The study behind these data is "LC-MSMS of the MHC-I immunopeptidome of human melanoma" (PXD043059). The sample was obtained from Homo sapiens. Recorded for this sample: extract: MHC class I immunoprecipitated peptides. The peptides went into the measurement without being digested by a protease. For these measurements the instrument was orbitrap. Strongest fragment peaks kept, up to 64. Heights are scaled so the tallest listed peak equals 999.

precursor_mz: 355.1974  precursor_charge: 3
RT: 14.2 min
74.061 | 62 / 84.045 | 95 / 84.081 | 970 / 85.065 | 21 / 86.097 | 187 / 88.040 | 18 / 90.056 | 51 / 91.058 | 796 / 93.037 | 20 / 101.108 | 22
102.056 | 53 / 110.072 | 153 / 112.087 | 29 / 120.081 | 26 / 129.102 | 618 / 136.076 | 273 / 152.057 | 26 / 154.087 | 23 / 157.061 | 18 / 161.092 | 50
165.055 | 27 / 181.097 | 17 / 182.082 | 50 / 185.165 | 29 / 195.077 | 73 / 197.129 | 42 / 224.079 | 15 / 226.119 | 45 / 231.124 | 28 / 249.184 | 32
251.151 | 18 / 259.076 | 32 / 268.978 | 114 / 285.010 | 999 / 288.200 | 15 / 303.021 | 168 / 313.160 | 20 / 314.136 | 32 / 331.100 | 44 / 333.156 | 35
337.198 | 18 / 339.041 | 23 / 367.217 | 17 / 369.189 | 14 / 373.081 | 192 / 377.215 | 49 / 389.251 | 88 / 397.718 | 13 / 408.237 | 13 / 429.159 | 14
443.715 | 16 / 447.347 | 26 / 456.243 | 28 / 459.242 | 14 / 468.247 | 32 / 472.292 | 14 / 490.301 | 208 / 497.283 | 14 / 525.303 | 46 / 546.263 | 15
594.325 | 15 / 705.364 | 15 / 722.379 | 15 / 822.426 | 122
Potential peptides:
1. KSDDKTTRL | fairly confident
Precursor error: +3.2 ppm
Matched intensity: 27%
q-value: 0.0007
Protein match: Protein SERAC1 (SERAC1, Q96JX3)
Residues: 141-149
Species: Homo sapiens
Observed mass: 1062.570 Da
Residues whose order the peaks leave open: S2-D3, D4-K5, R8-L9
Fragment ions: {"imm. T": 74.061, "imm. K-NH3": 84.081, "imm. L/I": 86.097, "imm. D": 88.040, "a(1)": 101.108, "imm. R-NH3": 112.087, "y(2)": 288.200, "b(3)-NH3": 314.136, "y(6) 2+": 367.217, "y(3)": 389.251, "b(4)-NH3": 429.159, "y(8)-H2O 2+": 459.242, "y(8) 2+": 468.247, "y(4)-H2O": 472.292, "y(4)": 490.301}